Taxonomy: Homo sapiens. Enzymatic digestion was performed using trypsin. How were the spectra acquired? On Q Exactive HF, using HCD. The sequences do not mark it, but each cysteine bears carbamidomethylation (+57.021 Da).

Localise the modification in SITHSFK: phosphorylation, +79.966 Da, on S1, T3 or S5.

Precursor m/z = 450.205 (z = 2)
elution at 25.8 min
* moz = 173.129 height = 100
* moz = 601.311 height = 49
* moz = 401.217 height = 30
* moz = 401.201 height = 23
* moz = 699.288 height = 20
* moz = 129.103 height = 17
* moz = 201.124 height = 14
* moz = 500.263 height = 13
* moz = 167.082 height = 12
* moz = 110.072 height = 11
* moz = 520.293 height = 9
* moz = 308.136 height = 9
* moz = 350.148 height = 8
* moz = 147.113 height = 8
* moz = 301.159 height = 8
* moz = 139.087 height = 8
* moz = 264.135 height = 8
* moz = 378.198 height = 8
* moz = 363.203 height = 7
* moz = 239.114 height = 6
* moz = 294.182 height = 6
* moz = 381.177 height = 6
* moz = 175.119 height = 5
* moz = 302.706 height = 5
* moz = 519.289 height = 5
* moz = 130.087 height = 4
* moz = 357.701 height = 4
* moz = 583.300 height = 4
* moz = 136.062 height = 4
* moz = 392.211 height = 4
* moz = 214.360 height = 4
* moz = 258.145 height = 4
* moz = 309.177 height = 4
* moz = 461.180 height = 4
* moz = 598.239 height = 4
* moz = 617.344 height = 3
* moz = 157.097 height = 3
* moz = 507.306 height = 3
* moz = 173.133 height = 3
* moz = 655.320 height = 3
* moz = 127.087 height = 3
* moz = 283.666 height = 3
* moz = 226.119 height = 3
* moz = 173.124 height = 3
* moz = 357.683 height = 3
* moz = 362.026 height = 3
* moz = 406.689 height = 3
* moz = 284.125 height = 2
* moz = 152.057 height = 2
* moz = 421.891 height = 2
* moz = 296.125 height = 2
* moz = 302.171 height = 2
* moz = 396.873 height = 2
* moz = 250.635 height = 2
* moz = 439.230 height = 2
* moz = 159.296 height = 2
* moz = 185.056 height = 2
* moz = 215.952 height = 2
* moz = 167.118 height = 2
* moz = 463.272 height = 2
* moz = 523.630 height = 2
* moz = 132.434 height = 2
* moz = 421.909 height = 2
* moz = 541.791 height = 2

b3 at 302.171, y3 at 461.180 and y4 at 598.239 can be matched with the modification on S5, but not with it on T3. The modification must be on S5, not on S1, to fit b2 at 201.124, y5²⁺ at 350.148 and y5 at 699.288. Modified at S5: SITHS(+79.97)FK.

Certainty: 85%
Next best: SLTHS(+79.97)FK [10%]
Ions assigned for the leading candidate: 110.072 Imm-H | 129.103 y1-H2O | 130.087 y1-NH3 | 147.113 y1 | 173.129 a2 | 201.124 b2 | 239.114 internal-TH | 250.635 y4-H3PO4²⁺ | 294.182 y2 | 301.159 y5-H3PO4²⁺ | 302.171 b3 | 350.148 y5²⁺ | 357.701 y6-H3PO4²⁺ | 363.203 y3-H3PO4 | 401.217 precursor-H3PO4²⁺ | 406.689 y6²⁺ | 439.230 b4 | 461.180 y3 | 500.263 y4-H3PO4 | 598.239 y4 | 601.311 y5-H3PO4 | 655.320 b6-H3PO4 | 699.288 y5